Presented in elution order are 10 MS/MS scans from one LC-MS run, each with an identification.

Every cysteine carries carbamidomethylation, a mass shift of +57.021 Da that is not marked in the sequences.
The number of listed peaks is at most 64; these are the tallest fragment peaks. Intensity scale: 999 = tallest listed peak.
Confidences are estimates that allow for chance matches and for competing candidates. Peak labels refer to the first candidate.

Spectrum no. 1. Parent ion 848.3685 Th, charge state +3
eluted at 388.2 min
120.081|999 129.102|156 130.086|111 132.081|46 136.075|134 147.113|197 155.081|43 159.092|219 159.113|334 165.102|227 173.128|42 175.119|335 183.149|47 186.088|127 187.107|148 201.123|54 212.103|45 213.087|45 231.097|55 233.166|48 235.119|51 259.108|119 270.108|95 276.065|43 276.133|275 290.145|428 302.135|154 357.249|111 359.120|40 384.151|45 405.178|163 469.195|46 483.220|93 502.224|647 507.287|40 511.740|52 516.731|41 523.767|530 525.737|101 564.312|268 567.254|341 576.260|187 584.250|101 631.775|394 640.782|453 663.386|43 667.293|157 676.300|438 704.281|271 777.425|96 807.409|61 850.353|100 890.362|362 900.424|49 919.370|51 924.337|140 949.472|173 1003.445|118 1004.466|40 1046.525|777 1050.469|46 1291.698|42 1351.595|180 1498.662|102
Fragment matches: 175.12 y1+ +R | 290.15 y2+ +D | 502.22 y4+ +PD | 704.28 y6+ +SD | 890.36 y7+ +W | 1003.45 y8+ +L | 276.13 b2+ +FQ | 405.18 b3+ +E | 259.11 b2-NH3+ | 120.08 imm(F) | 159.09 imm(W)
Sequences that fit:
1. FQEVPHEGPMCDLLWSDPDDR (prob. 90%)
Cleavages seen: 8 of 20 | Residues whose order the peaks leave open: F1-Q2, V4-L13, S16-D17, P18-D19
Probably co-isolated: SVEMHHESLTEAFPGDNVGFNVK, charge 3, m/z 848.73; its peaks: 147.11 y1+ | 187.11 b2+ | 564.31 y5+ | 584.25 b5+ | 777.43 y7+ | 850.35 b7+ | 949.47 y9+ | 1046.53 y10+ | 1050.47 b9+ | 1351.60 b12+ | 1498.66 b13+

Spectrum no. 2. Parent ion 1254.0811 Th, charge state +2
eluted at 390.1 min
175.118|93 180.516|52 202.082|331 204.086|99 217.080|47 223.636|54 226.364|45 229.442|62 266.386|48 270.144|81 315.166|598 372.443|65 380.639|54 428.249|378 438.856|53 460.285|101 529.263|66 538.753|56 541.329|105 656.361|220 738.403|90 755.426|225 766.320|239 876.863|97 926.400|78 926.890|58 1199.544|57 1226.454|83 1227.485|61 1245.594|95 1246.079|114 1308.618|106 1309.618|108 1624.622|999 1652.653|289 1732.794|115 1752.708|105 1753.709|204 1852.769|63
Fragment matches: 175.12 y1+ +R | 766.32 y6+ | 1226.45 y10+ | 1624.62 y13+ +PWD | 1752.71 y14+ +K | 876.86 y14++ | 926.40 y15++ +V | 202.08 b2+ +SN | 315.17 b3+ +I | 428.25 b4+ +I | 541.33 b5+ +L | 656.36 b6+ +D | 755.43 b7+ +V | 738.40 b7-NH3+ | 217.08 int TD | 1753.71 y14+ isotope
Sequences that fit:
1. SNIILDVKPWDDETDMAEMER (prob. 99%)
Cleavages seen: 10 of 20 | Residues whose order the peaks leave open: S1-N2, P9-D11, D12-D15, M16-E20

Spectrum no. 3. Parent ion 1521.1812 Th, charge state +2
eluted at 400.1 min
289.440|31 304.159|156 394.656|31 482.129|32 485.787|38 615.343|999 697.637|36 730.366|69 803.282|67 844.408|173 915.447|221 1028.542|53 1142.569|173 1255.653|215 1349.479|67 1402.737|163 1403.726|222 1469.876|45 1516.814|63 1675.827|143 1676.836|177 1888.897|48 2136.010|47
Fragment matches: 304.16 y2+ +ER | 615.34 y5+ +PTI | 730.37 y6+ +D | 844.41 y7+ +N | 915.45 y8+ +A | 1142.57 y10+ +NL | 1255.65 y11+ +L | 1402.74 y12+ +F | 1675.83 y14+ +CL | 803.28 b7-NH3+ | 1349.48 b12-NH3+ | 1676.84 y14+ isotope
Sequences that fit:
1. QDFEENGSMDNVCLFLNLANDPTIER (prob. 90%)
Cleavages seen: 9 of 25 | Residues whose order the peaks leave open: Q1-V12, C13-L14, N17-L18, P22-I24, E25-R26

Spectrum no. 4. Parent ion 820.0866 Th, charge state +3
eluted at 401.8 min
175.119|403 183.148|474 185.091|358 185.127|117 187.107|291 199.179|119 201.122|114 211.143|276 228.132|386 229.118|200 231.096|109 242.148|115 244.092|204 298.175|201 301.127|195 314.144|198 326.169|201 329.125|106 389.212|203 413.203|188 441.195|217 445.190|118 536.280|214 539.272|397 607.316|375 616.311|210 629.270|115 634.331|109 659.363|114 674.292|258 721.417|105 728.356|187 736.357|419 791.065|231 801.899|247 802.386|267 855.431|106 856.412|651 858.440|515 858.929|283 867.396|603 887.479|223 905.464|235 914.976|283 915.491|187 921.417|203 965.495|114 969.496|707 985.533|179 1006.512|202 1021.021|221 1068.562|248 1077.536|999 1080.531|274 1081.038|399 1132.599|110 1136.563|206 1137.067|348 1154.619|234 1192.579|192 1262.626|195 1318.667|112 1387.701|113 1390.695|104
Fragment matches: 389.21 y4+ | 536.28 y5+ +F | 607.32 y6+ +A | 736.36 y7+ +E | 867.40 y8+ +M | 1077.54 y10+ +PL | 539.27 y10++ | 1262.63 y12+ +AN | 728.36 b6+ | 856.41 b7+ +Q | 969.50 b8+ +I | 1068.56 b9+ +V | 634.33 b11++ +QA | 201.12 y2-NH3+ | 314.14 int QAN
Sequences that fit:
1. KQNLEDQIVQANPLMEAFGNAK (prob. 99%)
Cleavages seen: 12 of 21 | Residues whose order the peaks leave open: K1-D6, P13-L14, G19-K22

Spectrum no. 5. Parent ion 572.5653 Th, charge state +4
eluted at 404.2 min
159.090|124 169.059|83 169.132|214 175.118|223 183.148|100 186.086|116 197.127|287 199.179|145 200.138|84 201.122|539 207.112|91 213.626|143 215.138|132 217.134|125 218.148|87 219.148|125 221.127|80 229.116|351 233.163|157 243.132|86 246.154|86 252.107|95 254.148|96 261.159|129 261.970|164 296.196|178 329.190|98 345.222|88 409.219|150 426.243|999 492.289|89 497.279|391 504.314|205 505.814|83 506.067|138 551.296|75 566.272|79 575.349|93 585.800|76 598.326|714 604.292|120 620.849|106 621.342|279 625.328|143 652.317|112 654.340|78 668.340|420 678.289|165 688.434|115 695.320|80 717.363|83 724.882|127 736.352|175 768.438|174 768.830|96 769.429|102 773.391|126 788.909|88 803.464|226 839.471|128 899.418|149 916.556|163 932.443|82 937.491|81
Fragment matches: 175.12 y1+ +R | 329.19 y3+ +PG | 426.24 y4+ +P | 213.63 y4++ | 497.28 y5+ +A | 598.33 y6+ +T | 768.44 y8+ +GI | 839.47 y9+ +A | 252.11 b2+ +HN | 678.29 b7+ | 551.30 b11++ | 668.34 b13++ +SF | 724.88 b14++ +I | 788.91 b16++ +AG | 409.22 y4-NH3+ | 585.80 b12-H2O++ | 169.13 int PV-CO | 186.09 int NA | 197.13 int PV | 200.14 int AK | 215.14 int IT | 233.16 int FI-CO | 261.16 int FI | 296.20 int PVV
Sequences that fit:
1. HNSGPNAKPVVSFIAGITAPPGR (prob. 99%)
Cleavages seen: 12 of 22 | Residues whose order the peaks leave open: H1-N2, S3-A7, K8-V11, S12-F13, P21-G22

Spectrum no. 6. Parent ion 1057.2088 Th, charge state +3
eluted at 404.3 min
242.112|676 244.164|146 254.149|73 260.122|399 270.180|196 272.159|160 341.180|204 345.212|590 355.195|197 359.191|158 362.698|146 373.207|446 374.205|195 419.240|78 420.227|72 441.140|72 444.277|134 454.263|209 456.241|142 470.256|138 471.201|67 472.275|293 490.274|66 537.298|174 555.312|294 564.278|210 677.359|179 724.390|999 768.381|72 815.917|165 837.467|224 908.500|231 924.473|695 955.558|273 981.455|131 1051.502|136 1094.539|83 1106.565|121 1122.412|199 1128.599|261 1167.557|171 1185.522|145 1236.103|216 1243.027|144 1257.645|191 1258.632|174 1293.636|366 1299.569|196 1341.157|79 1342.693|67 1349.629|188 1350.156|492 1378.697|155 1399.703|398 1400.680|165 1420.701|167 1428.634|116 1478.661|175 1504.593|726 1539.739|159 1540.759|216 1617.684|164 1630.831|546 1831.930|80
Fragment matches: 419.24 y3+ +MIR | 490.27 y4+ +A | 724.39 y6+ +PH | 362.70 y6++ | 837.47 y7+ +L | 908.50 y8+ +A | 1128.60 y10+ +GY | 1257.65 y11+ +E | 1420.70 y12+ +Y | 1630.83 y14+ +PI | 815.92 y14++ | 260.12 b3+ +TTG | 373.21 b4+ +I | 472.28 b5+ +V | 1539.74 b16+ | 1341.16 y25-NH3++ | 242.11 b3-H2O+ | 355.20 b4-H2O+ | 454.26 b5-H2O+ | 345.21 a4+ | 444.28 a5+ | 254.15 int TGI-H2O | 270.18 int GIV | 272.16 int TGI | 374.21 int PIY
Sequences that fit:
1. TTGIVLDSGDGVSHTVPIYEGYALPHAMIR (prob. 90%)
Cleavages seen: 12 of 29 | Residues whose order the peaks leave open: T1-G3, L6-V16, P17-I18, G21-Y22, P25-H26, M28-R30

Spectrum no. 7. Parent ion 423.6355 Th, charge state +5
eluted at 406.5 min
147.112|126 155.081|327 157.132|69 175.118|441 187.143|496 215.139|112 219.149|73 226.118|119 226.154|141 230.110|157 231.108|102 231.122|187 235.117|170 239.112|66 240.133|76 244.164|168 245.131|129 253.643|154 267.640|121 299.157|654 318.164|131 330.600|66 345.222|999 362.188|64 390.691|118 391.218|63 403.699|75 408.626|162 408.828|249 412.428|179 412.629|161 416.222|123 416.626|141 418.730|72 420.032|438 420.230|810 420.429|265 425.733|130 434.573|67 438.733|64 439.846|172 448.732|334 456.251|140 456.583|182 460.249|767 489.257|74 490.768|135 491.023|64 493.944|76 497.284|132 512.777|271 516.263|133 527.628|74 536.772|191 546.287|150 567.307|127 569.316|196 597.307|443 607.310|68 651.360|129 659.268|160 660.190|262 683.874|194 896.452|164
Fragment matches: 175.12 y1+ +R | 345.22 y3+ +GL | 460.25 y4+ +D | 597.31 y5+ +H | 299.16 y5++ | 391.22 y7++ +AI | 896.45 y8+ +D | 448.73 y8++ | 512.78 y9++ +K | 569.32 y10++ +I | 683.87 y12++ +TQ | 456.25 y12+++ | 493.94 y13+++ +I | 527.63 y14+++ +T | 155.08 b2+ +GP | 267.64 b5++ +NKH | 318.16 b6++ +T | 489.26 b9++ +ITQ | 516.26 b5-H2O+ | 416.22 b8-H2O++ | 420.03 precursor-H2O^5 | 420.23 precursor-NH3^5 | 187.14 int TI-CO | 215.14 int TI | 230.11 int TQ | 239.11 int HT | 420.43 precursor-NH3^5 isotope | 456.58 y12+++ isotope
Sequences that fit:
1. GPNKHTITQIKDAIHDGLR (prob. 99%)
Cleavages seen: 12 of 18 | Residues whose order the peaks leave open: G1-P2, N3-H5, T8-Q9, A13-I14, G17-L18

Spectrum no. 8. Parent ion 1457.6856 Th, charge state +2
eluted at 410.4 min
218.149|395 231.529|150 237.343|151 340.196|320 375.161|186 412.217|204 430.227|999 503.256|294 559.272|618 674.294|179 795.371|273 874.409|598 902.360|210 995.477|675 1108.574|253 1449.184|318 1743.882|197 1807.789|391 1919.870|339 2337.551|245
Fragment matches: 218.15 y2+ +AK | 430.23 y4+ +PD | 559.27 y5+ +E | 674.29 y6+ +D | 874.41 y8+ +SL | 1919.87 y17+ | 375.16 b3+ +YPN | 503.26 b4+ +K | 795.37 b6+ +YE | 995.48 b8+ +SI | 1108.57 b9+ +I | 412.22 y4-H2O+ | 1449.18 precursor-NH3++ | 340.20 int PNK
Sequences that fit:
1. YPNKYESIISTLCENLDSLDEPDAK (prob. 90%)
Cleavages seen: 10 of 24 | Residues whose order the peaks leave open: Y1-N3, Y5-E6, S7-I8, S10-D17, S18-L19, P22-D23, A24-K25

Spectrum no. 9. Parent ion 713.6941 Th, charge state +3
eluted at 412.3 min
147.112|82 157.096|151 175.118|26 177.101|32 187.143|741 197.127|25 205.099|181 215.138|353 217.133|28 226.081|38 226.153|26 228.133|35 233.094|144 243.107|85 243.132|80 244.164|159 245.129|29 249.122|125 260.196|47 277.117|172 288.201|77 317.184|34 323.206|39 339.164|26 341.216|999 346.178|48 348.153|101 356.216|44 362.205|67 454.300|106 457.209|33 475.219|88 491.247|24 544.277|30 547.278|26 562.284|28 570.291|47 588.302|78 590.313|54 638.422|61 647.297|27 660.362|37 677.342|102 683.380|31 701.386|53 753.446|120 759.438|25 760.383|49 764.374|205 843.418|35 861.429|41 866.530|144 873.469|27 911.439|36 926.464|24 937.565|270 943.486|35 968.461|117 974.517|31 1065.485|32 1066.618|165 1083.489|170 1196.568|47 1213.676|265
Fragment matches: 147.11 y1+ +K | 260.20 y2+ +I | 590.31 y5+ +SNE | 677.34 y6+ +S | 764.37 y7+ +S | 911.44 y8+ +F | 968.46 y9+ +G | 1083.49 y10+ +D | 1196.57 y11+ +L | 233.09 b2+ +TM | 346.18 b3+ +L | 475.22 b4+ +E | 588.30 b5+ +L | 701.39 b6+ +L | 943.49 b8+ +NQ | 1065.49 y10-H2O+ | 457.21 b4-H2O+ | 570.29 b5-H2O+ | 683.38 b6-H2O+ | 926.46 b8-NH3+ | 205.10 a2+ | 356.22 int LEL
Sequences that fit:
1. TMLELLNQLDGFSSSNEIK (prob. 99%)
Cleavages seen: 14 of 18 | Residues whose order the peaks leave open: T1-M2, N7-Q8, S15-E17
Probably co-isolated: TLFEALDAILPPK, charge 2, m/z 714.41; its peaks: 215.14 b2+ | 244.16 y2+ | 341.22 y3+ | 362.21 b3+ | 454.30 y4+ | 491.25 b4+ | 562.28 b5+ | 638.42 y6+ | 753.45 y7+ | 861.43 b8+ | 866.53 y8+ | 937.57 y9+ | 974.52 b9+ | 1213.68 y11+

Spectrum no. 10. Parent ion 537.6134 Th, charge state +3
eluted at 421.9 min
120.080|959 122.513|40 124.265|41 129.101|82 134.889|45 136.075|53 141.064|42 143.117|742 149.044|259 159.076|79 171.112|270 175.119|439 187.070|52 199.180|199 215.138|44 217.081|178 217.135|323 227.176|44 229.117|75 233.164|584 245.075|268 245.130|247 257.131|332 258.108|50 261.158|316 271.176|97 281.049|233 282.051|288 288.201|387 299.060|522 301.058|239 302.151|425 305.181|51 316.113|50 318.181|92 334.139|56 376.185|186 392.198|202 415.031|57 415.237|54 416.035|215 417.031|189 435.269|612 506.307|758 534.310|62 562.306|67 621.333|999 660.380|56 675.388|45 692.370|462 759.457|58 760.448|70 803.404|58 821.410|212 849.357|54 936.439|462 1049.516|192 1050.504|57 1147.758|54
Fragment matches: 175.12 y1+ +R | 288.20 y2+ +L | 435.27 y3+ +F | 506.31 y4+ +A | 621.33 y5+ +D | 692.37 y6+ +A | 821.41 y7+ +E | 936.44 y8+ +D | 1049.52 y9+ +I | 171.11 b2+ +GL | 302.15 b3+ +M | 415.24 b4+ +L | 562.31 b5+ +F | 675.39 b6+ +I | 271.18 y2-NH3+ | 803.40 y7-H2O+ | 143.12 a2+ | 534.31 a5+ | 159.08 int AD-CO | 187.07 int AD | 217.08 int DE-CO | 217.14 int LM-CO | 229.12 int ID | 233.16 int LF-CO | 245.08 int DE | 245.13 int LM | 258.11 int ADA | 261.16 int LF | 316.11 int DEA | 334.14 int DAF | 376.19 int FID | 392.20 int MLF | 120.08 imm(F)
Sequences that fit:
1. GLMLFIDEADAFLR (prob. 99%)
Cleavages seen: 12 of 13 | Residues whose order the peaks leave open: G1-L2

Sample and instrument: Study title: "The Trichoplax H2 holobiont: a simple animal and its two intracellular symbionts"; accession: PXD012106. Sample source (organism): Trichoplax sp. H2. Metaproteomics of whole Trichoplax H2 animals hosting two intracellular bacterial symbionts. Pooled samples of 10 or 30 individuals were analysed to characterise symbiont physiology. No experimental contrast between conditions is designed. Conditions of this sample: material: whole animals. Proteolysis: trypsin. Instrument: Q Exactive, HCD.